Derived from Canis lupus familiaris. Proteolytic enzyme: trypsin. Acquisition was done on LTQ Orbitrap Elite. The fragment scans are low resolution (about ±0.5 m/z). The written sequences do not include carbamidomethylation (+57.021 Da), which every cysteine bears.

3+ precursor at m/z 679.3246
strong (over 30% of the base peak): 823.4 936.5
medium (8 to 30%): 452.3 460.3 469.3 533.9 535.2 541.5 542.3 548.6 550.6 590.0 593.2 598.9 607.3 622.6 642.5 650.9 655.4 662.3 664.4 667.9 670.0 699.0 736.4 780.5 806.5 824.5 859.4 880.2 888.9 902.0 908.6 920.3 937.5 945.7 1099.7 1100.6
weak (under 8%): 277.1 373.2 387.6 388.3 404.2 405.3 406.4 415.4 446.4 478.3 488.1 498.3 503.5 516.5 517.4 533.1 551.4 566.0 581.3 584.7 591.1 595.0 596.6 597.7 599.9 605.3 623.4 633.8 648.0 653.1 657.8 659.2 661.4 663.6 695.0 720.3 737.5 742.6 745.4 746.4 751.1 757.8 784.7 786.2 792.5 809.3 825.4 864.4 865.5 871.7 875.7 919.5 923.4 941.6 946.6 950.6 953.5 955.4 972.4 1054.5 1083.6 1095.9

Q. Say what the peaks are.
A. 388.3 y3 +QIK, 535.2 y4 +F, 622.6 y5 +S, 736.4 y6 +N, 823.4 y7 +S, 936.5 y8 +I, 1099.7 y9 +Y, 809.3 b6, 607.3 b9^2 +QYI, 650.9 b10^2 +S, 888.9 b14^2, 806.5 y7-NH3, 920.3 b7-NH3, 699.0 b11-H2O^2, 550.6 y9^2 or b8^2, 945.7 b15^2 or y15-H2O^2, 737.5 y6+i, 824.5 y7+i

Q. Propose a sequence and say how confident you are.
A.
* QKDCNYQYISNSFQIK	99%

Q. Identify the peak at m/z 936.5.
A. The peak at m/z 936.5 is y8: the last 8 residues (ISNSFQIK), charge 1+.

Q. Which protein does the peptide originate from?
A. MAC-inhibitory protein (A0A8C0P373), residues 84 to 99; the same sequence is also encoded elsewhere (other genes: 2).